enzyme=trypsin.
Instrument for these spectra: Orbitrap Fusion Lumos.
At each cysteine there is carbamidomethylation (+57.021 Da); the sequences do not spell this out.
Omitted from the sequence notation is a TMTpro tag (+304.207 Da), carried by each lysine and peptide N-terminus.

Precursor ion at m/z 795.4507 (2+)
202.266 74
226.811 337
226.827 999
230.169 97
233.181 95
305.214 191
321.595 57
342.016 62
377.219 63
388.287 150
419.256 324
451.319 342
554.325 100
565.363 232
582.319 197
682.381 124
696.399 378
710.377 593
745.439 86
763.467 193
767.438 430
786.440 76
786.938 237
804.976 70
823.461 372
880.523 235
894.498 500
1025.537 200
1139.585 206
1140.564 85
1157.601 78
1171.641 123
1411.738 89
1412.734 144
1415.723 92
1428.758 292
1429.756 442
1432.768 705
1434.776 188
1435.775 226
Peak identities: 451.319 y1 | 565.363 y2 | 696.399 y3 | 767.438 y4 | 880.523 y5 | 1171.641 y7 | 419.256 b1 | 582.319 b2 | 710.377 b3 | 823.461 b4 | 894.498 b5 | 1025.537 b6 | 1139.585 b7 | 554.325 a2 | 682.381 a3 | 786.440 precursor-18(2+) | 786.938 precursor-17(2+) | 305.214 cleaved tag
Likeliest peptide: NYQLAMNK
How sure: firm
Formula: C58[13C]14H118N14[15N]4O19S
Error: -1.5 ppm
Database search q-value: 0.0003
Stretches of unproven order: none